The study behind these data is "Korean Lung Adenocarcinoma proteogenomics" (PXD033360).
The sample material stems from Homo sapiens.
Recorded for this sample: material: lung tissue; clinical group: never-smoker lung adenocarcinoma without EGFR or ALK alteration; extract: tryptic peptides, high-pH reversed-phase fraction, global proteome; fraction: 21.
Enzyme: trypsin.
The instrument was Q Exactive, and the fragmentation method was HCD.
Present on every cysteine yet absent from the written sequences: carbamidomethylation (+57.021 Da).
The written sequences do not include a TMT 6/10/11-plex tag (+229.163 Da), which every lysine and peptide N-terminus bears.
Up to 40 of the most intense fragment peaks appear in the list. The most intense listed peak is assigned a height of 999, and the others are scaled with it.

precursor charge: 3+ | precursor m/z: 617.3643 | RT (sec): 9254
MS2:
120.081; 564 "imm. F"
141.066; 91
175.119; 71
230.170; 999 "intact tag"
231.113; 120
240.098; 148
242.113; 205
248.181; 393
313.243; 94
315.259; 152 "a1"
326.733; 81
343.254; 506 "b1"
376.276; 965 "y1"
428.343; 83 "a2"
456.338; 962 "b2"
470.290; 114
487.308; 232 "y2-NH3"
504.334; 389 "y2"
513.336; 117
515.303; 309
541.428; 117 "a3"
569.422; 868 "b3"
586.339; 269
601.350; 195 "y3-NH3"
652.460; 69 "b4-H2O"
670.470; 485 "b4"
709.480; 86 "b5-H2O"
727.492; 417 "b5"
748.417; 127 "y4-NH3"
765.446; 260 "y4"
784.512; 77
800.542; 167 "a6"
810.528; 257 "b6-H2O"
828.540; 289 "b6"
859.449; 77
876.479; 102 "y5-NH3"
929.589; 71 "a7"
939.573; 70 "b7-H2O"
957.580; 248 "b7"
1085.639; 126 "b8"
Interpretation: LLITGTEQFNQK, 99%
Monoisotopic mass: 1849.0715 Da
Precursor mass error: -0.2 ppm
Bond coverage: 10 of 11
Protein: Golgi-specific brefeldin A-resistance guanine nucleotide exchange factor 1 (GBF1, Q92538)
Neutral mass: 1849.071 Da